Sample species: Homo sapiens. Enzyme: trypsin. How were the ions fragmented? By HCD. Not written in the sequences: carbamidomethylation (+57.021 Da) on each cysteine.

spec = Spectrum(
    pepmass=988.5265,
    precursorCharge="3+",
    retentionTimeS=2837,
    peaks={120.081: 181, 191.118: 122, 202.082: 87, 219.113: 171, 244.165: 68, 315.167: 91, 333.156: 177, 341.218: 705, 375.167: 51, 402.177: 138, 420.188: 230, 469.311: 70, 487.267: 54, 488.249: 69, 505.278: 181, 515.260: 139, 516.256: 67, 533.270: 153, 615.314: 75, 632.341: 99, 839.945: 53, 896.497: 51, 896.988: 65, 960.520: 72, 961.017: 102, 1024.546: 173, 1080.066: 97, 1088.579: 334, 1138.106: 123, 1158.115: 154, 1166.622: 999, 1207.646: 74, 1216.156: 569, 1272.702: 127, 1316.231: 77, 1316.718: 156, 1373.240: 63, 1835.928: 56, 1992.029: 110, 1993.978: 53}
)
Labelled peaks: 244.165: y2 | 341.218: y3 | 469.311: y4 | 839.945: y14^2 | 896.497: y15^2 | 960.520: y16^2 | 1024.546: y17^2 | 1088.579: y18^2 | 1138.106: y19^2 | 1166.622: y20^2 | 1216.156: y21^2 | 1272.702: y22^2 | 1316.231: y23^2 | 1373.240: y24^2 | 219.113: b2 | 333.156: b3 | 420.188: b4 | 533.270: b5 | 632.341: b6 | 1080.066: y18-NH3^2 | 1158.115: y20-NH3^2 | 1207.646: y21-NH3^2 | 402.177: b4-H2O | 515.260: b5-H2O | 615.314: b6-NH3 | 191.118: a2 | 505.278: a5 | 202.082: int(NS) | 315.167: int(NSL) | 120.081: immonium F | 961.017: y16^2 13C
Possible identities:
* FANSLVGVQQQLQAFNTYRTVEKPPK (0.99)
Chemical formula: C134H211N37O39
Calculated monoisotopic mass: 2962.5665 Da
Mass error: -3.0 ppm
Matched intensity: 89%
Protein: Spectrin beta chain, non-erythrocytic 1 (SPTBN1, Q01082)
Residues: 330-355
Precursor neutral mass: 2962.558 Da
Order not shown by the fragments: F1-A2, Q13-E22, P25-K26